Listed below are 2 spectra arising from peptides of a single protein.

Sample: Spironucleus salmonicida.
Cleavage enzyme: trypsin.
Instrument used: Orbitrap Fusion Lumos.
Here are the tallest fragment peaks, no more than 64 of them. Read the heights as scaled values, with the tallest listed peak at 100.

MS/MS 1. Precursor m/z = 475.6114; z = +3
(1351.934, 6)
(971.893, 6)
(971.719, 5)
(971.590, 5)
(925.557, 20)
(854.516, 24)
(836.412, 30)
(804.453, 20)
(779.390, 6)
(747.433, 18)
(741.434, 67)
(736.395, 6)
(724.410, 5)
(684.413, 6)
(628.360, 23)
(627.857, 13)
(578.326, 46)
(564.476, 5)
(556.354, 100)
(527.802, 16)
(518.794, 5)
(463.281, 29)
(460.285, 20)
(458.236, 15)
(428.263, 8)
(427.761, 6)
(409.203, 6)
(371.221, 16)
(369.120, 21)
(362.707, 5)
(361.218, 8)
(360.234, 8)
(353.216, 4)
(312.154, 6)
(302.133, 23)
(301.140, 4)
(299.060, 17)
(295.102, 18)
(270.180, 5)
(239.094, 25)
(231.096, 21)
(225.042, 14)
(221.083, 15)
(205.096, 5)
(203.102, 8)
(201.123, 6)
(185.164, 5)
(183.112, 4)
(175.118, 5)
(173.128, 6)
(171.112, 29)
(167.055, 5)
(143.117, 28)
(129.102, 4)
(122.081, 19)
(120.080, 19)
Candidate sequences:
1. GLVTEALGQPVKGR (confident)
Peak identities:
a2 143.117
b2 171.112
int(VT-CO) 173.128
y1 175.118
int(VT-H2O) 183.112
int(VT) 201.123
int(TE-CO) 203.102
int(TE) 231.096
b3 270.180
int(TEA) 302.133
b4-H2O 353.216
y3 360.234
y7-NH3++ 362.707
y7++ 371.221
y8++ 427.761
y9++ 463.281
y10-H2O++ 518.794
y10++ 527.802
y5 556.354
y11++ 578.326
y12++ 627.857
y6 684.413
y7-NH3 724.410
y7 741.434
y8 854.516
y9 925.557

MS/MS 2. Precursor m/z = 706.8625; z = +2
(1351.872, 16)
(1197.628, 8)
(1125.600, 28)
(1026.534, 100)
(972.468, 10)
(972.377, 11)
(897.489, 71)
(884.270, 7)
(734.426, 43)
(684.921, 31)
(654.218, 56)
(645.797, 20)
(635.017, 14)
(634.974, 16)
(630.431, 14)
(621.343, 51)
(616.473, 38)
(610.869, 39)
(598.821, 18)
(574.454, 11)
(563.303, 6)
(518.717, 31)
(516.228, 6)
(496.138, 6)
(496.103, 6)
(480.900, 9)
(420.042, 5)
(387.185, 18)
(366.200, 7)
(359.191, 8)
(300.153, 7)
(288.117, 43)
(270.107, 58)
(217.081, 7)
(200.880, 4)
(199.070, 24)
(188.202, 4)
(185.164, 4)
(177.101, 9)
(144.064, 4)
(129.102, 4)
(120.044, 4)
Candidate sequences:
1. DTAVEYIGKNFR (confident)
Peak identities:
b2-H2O 199.070
b2 217.081
b3-H2O 270.107
b3 288.117
int(AVE) 300.153
a4 359.191
b4 387.185
b5 516.228
y9++ 563.303
y10++ 598.821
y5 621.343
y6 734.426
y7 897.489
y8 1026.534
y9 1125.600

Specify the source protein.
DNA-directed RNA polymerase subunit beta (SS50377_15274, V6LKF2).

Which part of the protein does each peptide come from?
DTAVEYIGKNFR (295-306), GLVTEALGQPVKGR (1013-1026).

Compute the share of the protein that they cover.
26 out of 1115 residues (2%).